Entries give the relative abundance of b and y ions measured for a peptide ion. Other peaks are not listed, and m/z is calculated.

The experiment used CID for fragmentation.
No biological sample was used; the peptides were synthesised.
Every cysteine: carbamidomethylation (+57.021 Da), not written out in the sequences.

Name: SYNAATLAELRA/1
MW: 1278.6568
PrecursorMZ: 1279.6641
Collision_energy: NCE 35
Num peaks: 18
359.240 9 y3+
365.146 1 b3+
436.183 4 b4+
488.283 3 y4+
507.220 5 b5+
559.320 4 y5+
608.267 4 b6+
672.404 10 y6+
721.352 7 b7+
773.452 9 y7+
792.389 8 b8+
844.489 11 y8+
915.526 19 y9+
921.431 12 b9+
1029.569 11 y10+
1034.515 10 b10+
1190.616 100 b11+
1192.632 5 y11+

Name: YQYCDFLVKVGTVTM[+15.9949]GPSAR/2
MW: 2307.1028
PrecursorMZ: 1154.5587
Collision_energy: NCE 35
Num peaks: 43
333.188 1 y3+
430.241 3 y4+
455.193 3 b3+
487.262 10 y5+
610.327 1 y12++
615.223 2 b4+
634.298 4 y6+
659.861 1 y13++
687.332 1 b11++
716.403 1 y14++
730.250 14 b5+
735.345 16 y7+
787.390 1 b13++
789.937 10 y15++
834.414 8 y8+
837.913 1 b14++
847.451 2 y16++
877.319 6 b6+
911.431 3 b15++
927.466 8 y17++
935.461 12 y9+
988.468 1 b17++
990.403 16 b7+
992.483 100 y10+
1008.998 30 y18++
1031.984 1 b18++
1089.471 35 b8+
1091.551 65 y11+
1217.566 4 b9+
1219.646 73 y12+
1316.634 60 b10+
1318.715 41 y13+
1373.656 7 b11+
1431.799 13 y14+
1474.703 3 b12+
1573.772 5 b13+
1578.867 24 y15+
1674.820 3 b14+
1693.894 3 y16+
1821.855 2 b15+
1853.925 1 y17+
1878.876 1 b16+
1975.929 1 b17+

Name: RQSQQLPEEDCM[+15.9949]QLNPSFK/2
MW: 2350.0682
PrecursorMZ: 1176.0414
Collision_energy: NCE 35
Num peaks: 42
372.199 2 b3+
381.213 2 y3+
478.266 55 y4+
500.258 5 b4+
570.762 1 y9++
592.309 17 y5+
628.276 21 y10++
628.316 21 b5+
686.302 1 b11++
692.797 1 y11++
705.393 6 y6+
741.400 88 b6+
757.319 1 y12++
805.845 1 y13++
833.452 4 y7+
838.453 3 b7+
880.391 6 b14++
926.416 1 y15++
937.412 6 b15++
967.496 26 b8+
980.487 4 y8+
985.938 1 b16++
990.445 1 y16++
1029.454 1 b17++
1033.962 1 y17++
1096.538 27 b9+
1102.989 7 b18++
1140.518 47 y9+
1211.565 100 b10+
1255.545 13 y10+
1371.596 5 b11+
1384.587 9 y11+
1513.630 2 y12+
1518.631 4 b12+
1610.682 33 y13+
1646.690 6 b13+
1723.767 4 y14+
1759.774 18 b14+
1851.825 1 y15+
1873.817 45 b15+
1970.870 1 b16+
1979.884 1 y16+

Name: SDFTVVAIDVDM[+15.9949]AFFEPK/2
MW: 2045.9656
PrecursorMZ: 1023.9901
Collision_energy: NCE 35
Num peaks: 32
350.135 3 b3+
373.208 30 y3+
451.182 3 b4+
520.277 34 y4+
550.251 12 b5+
550.260 12 y9++
649.319 20 b6+
664.316 7 y11++
667.345 41 y5+
720.356 42 b7+
738.382 22 y6+
749.368 6 y13++
833.440 41 b8+
849.426 8 y15++
885.417 27 y7+
922.961 10 y16++
948.467 23 b9+
980.474 34 y17++
1000.444 46 y8+
1047.536 13 b10+
1099.513 23 y9+
1162.563 9 b11+
1214.540 100 y10+
1309.598 9 b12+
1327.624 44 y11+
1380.635 9 b13+
1398.661 46 y12+
1497.729 28 y13+
1527.704 16 b14+
1596.798 2 y14+
1674.772 12 b15+
1803.815 8 b16+

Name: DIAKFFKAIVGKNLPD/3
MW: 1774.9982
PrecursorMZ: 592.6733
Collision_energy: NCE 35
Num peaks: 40
229.118 8 b2+
231.098 23 y2+
288.163 1 b5++
300.155 3 b3+
322.174 1 y6++
344.182 1 y3+
371.708 4 y7++
425.745 1 b7++
428.250 4 b4+
458.225 1 y4+
461.263 7 b8++
463.769 1 y9++
517.805 11 b9++
527.816 3 y10++
567.340 7 b10++
575.319 7 b5+
586.320 2 y5+
595.850 1 b11++
601.351 2 y11++
643.341 45 y6+
659.898 8 b12++
674.885 18 y12++
716.919 5 b13++
722.387 13 b6+
738.932 6 y13++
742.409 46 y7+
773.461 100 b14++
774.451 46 y14++
830.993 1 y15++
850.482 11 b7+
855.493 9 y8+
921.519 5 b8+
926.531 7 y9+
1034.603 2 b9+
1054.625 1 y10+
1133.672 2 b10+
1190.693 1 b11+
1201.694 1 y11+
1318.788 1 b12+
1348.762 1 y12+

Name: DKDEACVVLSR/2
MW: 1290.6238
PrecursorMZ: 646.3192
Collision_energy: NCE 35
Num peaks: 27
244.129 11 b2+
262.151 13 y2+
280.122 1 b5++
287.190 1 y5++
359.156 19 b3+
360.137 2 b6++
367.205 1 y6++
375.235 26 y3+
459.205 1 b8++
467.245 1 y8++
474.303 35 y4+
488.199 10 b4+
515.747 1 b9++
524.758 4 y9++
559.236 15 b5+
559.263 15 b10++
573.372 24 y5+
588.806 78 y10++
719.266 7 b6+
733.403 56 y6+
804.440 64 y7+
818.335 18 b7+
917.403 18 b8+
933.482 54 y8+
1030.487 16 b9+
1048.509 100 y9+
1117.519 5 b10+

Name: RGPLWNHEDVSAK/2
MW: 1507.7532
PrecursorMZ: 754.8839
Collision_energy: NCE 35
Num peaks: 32
218.150 2 y2+
305.182 21 y3+
311.183 2 b3+
393.193 1 y7++
404.250 48 y4+
424.267 5 b4+
431.228 7 b7++
450.215 1 y8++
495.749 14 b8++
519.277 21 y5+
543.254 2 y9++
553.262 56 b9++
599.796 3 y10++
602.797 62 b10++
610.346 11 b5+
646.313 40 b11++
648.320 13 y6+
648.323 13 y11++
676.833 13 y12++
681.831 41 b12++
785.379 11 y7+
861.448 21 b7+
899.422 7 y8+
990.490 29 b8+
1085.501 5 y9+
1105.517 100 b9+
1198.585 1 y10+
1204.586 40 b10+
1291.618 9 b11+
1295.638 4 y11+
1352.659 6 y12+
1362.655 11 b12+

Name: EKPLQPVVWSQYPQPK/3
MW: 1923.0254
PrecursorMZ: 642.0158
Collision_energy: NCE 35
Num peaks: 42
235.142 1 y4++
244.166 14 y2+
258.145 5 b2+
316.674 4 y5++
347.200 2 b6++
355.198 4 b3+
372.224 9 y3+
396.734 14 b7++
424.219 13 y7++
446.269 25 b8++
468.282 4 b4+
469.277 84 y4+
517.259 56 y8++
539.308 24 b9++
566.793 21 y9++
582.824 31 b10++
596.340 24 b5+
616.327 6 y10++
632.340 100 y5+
646.854 2 b11++
664.854 56 y11++
693.393 5 b6+
728.385 52 b12++
728.883 52 y12++
760.399 43 y6+
776.912 7 b13++
785.425 3 y13++
792.461 16 b7+
833.951 32 y14++
840.941 60 b14++
847.431 47 y7+
889.467 9 b15++
891.530 29 b8+
1033.510 35 y8+
1077.609 10 b9+
1132.579 16 y9+
1164.641 2 b10+
1231.647 1 y10+
1292.700 1 b11+
1328.700 3 y11+
1455.763 1 b12+
1456.758 1 y12+

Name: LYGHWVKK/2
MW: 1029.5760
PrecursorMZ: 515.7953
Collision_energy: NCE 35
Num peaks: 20
147.113 5 y1+
236.121 1 b4++
275.208 13 y2+
277.155 16 b2+
280.681 1 y4++
329.161 2 b5++
334.176 52 b3+
374.276 8 y3+
377.722 31 y6++
378.695 10 b6++
442.742 5 b7++
459.253 67 y7++
471.235 19 b4+
560.355 17 y4+
657.314 16 b5+
697.414 81 y5+
754.436 100 y6+
756.383 52 b6+
884.478 39 b7+
917.499 8 y7+

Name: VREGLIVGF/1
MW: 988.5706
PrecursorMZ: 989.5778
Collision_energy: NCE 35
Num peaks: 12
322.176 1 y3+
385.219 14 b3+
435.260 1 y4+
442.241 6 b4+
548.344 2 y5+
555.325 14 b5+
605.366 3 y6+
668.409 28 b6+
734.408 2 y7+
767.477 30 b7+
824.499 100 b8+
890.509 12 y8+

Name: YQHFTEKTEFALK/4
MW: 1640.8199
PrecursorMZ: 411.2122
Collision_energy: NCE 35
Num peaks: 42
147.113 74 y1+
166.121 4 y3++
215.098 13 b3++
239.655 4 y4++
260.197 20 y2+
279.501 4 y7+++
288.632 5 b4++
292.129 10 b2+
304.176 5 y5++
312.152 5 b7+++
331.234 54 y3+
339.156 10 b5++
345.835 36 b8+++
354.700 19 y6++
356.197 9 y9+++
388.849 19 b9+++
403.677 5 b6++
405.220 64 y10+++
418.747 8 y7++
429.188 57 b3+
437.872 13 b10+++
450.907 91 y11+++
461.551 3 b11+++
467.725 26 b7++
478.302 44 y4+
483.269 14 y8++
493.593 57 y12+++
499.245 13 b12+++
518.248 1 b8++
533.793 100 y9++
576.257 13 b4+
582.770 9 b9++
607.327 62 y10++
607.345 62 y5+
656.304 16 b10++
677.304 7 b5+
691.822 67 b11++
708.393 15 y6+
748.364 1 b12++
806.347 10 b6+
836.488 1 y7+
934.442 1 b7+

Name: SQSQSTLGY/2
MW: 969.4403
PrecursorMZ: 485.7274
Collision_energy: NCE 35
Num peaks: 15
182.081 47 y1+
216.098 10 b2+
239.103 80 y2+
303.130 8 b3+
352.187 46 y3+
431.188 81 b4+
453.234 60 y4+
518.221 48 b5+
540.266 100 y5+
619.268 28 b6+
668.325 6 y6+
732.352 74 b7+
755.357 4 y7+
789.374 51 b8+
883.416 1 y8+

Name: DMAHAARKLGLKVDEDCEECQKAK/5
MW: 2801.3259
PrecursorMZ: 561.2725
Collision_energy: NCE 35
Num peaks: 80
158.773 1 y4+++
212.116 1 y5+++
218.150 9 y2+
228.089 1 b4++
247.075 27 b2+
255.130 2 y6+++
294.485 2 b8+++
298.145 1 y7+++
299.126 2 b6++
317.671 26 y5++
318.112 26 b3+
332.180 1 b9+++
346.245 9 y3+
351.187 2 b10+++
351.488 1 y8+++
377.177 6 b7++
382.192 24 y6++
388.882 2 b11+++
431.580 19 b12+++
441.224 14 b8++
446.713 7 y7++
455.171 20 b4+
464.603 32 b13+++
471.187 6 y11+++
474.303 23 y4+
502.945 60 b14+++
504.210 26 y12+++
526.277 63 b10++
526.729 63 y8++
545.959 34 b15+++
546.908 20 y13+++
582.819 14 b11++
584.242 80 y9++
584.302 80 b16+++
584.603 80 y14+++
597.245 8 b6+
603.610 26 y15+++
634.334 56 y5+
637.645 57 b17+++
641.305 46 y16+++
646.866 62 b12++
648.763 86 y10++
680.659 79 b18+++
684.003 6 y17+++
696.401 30 b13++
706.277 100 y11++
723.674 51 b19+++
736.037 11 y18+++
753.346 27 b7+
753.914 27 b14++
755.811 37 y12++
759.716 15 y19+++
763.377 22 y6+
777.017 12 b20+++
783.395 55 y20+++
818.435 8 b15++
819.703 22 b21+++
819.859 22 y13++
829.081 3 y21+++
862.402 10 b22+++
875.949 13 b16++
881.441 2 b8+
892.419 6 y7+
896.440 1 y23+++
904.911 2 y15++
955.964 3 b17++
961.453 1 y16++
994.525 2 b9+
1020.485 6 b18++
1025.501 1 y17++
1051.547 1 b10+
1052.450 4 y8+
1085.007 4 b19++
1164.631 1 b11+
1167.477 1 y9+
1278.636 1 y22++
1292.726 1 b12+
1296.520 1 y10+
1411.546 1 y11+
1510.615 1 y12+